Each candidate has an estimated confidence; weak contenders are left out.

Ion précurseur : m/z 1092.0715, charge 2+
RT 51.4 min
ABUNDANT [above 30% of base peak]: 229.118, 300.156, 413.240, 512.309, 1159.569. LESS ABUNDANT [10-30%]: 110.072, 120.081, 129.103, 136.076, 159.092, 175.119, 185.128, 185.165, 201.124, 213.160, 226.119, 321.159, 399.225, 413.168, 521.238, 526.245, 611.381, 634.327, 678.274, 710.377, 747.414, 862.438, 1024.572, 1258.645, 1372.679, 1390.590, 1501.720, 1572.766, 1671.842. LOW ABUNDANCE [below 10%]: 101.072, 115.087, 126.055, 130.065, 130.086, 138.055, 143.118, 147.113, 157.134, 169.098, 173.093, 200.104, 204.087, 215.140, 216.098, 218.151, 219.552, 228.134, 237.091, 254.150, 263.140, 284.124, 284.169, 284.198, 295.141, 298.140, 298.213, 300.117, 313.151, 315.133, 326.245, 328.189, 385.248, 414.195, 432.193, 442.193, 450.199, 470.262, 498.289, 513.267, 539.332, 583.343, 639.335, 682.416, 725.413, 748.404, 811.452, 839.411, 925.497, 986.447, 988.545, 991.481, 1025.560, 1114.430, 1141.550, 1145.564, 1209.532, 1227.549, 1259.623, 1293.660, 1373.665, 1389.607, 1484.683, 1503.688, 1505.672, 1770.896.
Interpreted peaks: 129.10 = y1-18, 130.09 = y1-17, 147.11 = y1, 157.13 = int. IA-28, 169.10 = int. PA, 185.13 = int. IA, 185.17 = int. IV-28, 201.12 = a2, 213.16 = int. IV, 229.12 = b2, 284.20 = int. AIV, 298.14 = int. PAE, 298.21 = int. IAI, 300.16 = b3, 315.13 = int. AEN, 321.16 = y2, 385.25 = a4, 399.23 = int. VVAE, 413.17 = int. PAED, 413.24 = b4, 432.19 = y3-18, 450.20 = y3, 512.31 = b5, 521.24 = y4, 611.38 = b6, 634.33 = y5, 639.34 = int. PAEDIL, 682.42 = b7, 747.41 = y6, 811.45 = b8, 862.44 = y7, 925.50 = b9, 991.48 = y8, 1024.57 = b10, 1025.56 = y19-18^2, 1141.55 = y10-18, 1159.57 = y10, 1258.65 = y11, 1372.68 = y12, 1484.68 = y13-17, 1501.72 = y13, 1572.77 = y14, 1671.84 = y15, 1770.90 = y16
Likeliest peptide: DIAIVVAENVPAEDILAEC[Propionamide]K
Estimated confidence: 0.99
Formula: C95H159N23O33S
Monoisotopic mass: 2182.1191 Da
Precursor mass error: +4.3 ppm

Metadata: Peptides were generated by digestion with trypsin. Run on Q Exactive.